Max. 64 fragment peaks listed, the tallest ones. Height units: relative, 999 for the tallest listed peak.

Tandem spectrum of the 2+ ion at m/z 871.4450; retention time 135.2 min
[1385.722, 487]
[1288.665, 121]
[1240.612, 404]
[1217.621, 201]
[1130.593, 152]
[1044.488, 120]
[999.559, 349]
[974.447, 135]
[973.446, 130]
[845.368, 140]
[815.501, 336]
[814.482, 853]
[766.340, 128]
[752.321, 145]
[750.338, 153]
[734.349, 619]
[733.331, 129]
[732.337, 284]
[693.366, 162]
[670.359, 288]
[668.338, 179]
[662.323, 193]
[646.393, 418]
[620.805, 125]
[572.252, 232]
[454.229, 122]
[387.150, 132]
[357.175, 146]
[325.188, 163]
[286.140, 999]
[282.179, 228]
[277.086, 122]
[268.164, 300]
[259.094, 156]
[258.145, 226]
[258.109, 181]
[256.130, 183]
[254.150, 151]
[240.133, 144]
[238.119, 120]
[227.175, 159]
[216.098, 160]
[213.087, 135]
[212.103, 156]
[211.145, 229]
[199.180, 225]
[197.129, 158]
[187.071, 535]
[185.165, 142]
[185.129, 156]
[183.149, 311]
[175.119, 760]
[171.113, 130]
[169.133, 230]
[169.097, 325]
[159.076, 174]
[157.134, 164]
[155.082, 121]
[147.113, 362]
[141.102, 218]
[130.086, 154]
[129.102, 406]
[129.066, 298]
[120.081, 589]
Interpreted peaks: imm F at 120.08, y1-H2O at 129.10, y1-NH3 at 130.09, y1 at 147.11, a2 at 159.08, b2 at 187.07, int. PAS-H2O at 238.12, int. APA at 240.13, int. PAS at 256.13, a3 at 258.15, int. VAP at 268.16, b3 at 286.14, b4 at 357.18, b5 at 454.23, int. PASMGQ at 572.25, y6 at 646.39, y14++ at 693.37, y8 at 814.48, y10 at 999.56, y11 at 1130.59, y12 at 1217.62, y13 at 1288.67, y14 at 1385.72
Peptide call: DAVAPASMGQPAPAAFLK
Estimated probability: 90%
Modified residues: none; Theoretical neutral mass: 1740.8869 Da; Precursor mass error: -6.6 ppm; Intensity explained: 46%; Backbone bonds with an ion: 10 of 17; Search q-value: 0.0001; From protein: Putative protein-lysine deacylase ABHD14B (ABHD14B, H0Z7K6); Residues: 76-93; Protein's organism: Taeniopygia guttata; Observed mass: 1740.875 Da

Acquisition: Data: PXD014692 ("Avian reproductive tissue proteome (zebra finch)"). The sample was sourced from Taeniopygia guttata. Protease: trypsin. Instrument: Q Exactive (fragmentation by HCD).